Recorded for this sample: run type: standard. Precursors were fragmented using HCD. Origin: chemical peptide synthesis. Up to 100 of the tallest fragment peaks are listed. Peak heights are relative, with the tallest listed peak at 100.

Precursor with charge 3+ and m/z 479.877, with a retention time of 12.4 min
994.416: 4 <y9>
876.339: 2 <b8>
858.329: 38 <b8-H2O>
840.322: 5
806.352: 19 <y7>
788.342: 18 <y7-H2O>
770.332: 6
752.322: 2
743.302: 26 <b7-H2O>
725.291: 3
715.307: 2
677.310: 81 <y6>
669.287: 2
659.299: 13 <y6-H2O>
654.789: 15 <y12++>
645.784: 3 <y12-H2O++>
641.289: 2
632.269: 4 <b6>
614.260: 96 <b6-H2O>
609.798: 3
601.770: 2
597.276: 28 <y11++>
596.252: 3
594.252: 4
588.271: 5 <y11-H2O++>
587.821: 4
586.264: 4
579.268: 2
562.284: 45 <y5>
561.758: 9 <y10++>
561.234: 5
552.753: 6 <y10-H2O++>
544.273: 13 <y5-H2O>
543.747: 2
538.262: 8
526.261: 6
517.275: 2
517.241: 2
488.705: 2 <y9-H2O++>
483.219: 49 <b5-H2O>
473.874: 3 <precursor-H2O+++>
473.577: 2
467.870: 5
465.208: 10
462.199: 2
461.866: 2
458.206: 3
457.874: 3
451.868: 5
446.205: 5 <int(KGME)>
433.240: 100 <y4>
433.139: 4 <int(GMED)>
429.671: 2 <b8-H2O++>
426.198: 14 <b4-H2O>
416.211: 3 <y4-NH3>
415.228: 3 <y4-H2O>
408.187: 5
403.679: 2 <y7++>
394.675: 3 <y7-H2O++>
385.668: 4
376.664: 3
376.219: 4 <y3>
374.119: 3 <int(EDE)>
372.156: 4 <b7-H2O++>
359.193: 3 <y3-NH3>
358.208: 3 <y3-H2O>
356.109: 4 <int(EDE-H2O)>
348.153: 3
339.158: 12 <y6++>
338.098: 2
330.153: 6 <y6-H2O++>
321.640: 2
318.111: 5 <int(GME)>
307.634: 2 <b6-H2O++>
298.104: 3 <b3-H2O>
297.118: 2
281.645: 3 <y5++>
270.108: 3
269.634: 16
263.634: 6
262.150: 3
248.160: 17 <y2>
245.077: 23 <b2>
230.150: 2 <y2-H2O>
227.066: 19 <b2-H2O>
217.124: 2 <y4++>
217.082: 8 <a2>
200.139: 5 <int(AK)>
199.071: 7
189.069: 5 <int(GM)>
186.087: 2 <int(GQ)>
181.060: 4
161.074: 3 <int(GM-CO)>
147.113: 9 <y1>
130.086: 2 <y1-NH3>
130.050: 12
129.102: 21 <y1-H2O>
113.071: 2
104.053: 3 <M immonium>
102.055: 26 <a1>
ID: EDAKGMEDEGQTK
Reliability: near certain
Lower-ranked matches: none
Modifications: none
Chemical formula: C56H92N16O26S
Calculated mass: 1436.6089 Da
Intensity explained: 82%
Bonds covered: 11 of 12
Measured neutral mass: 1436.609 Da
Residues whose order the peaks leave open: G5-M6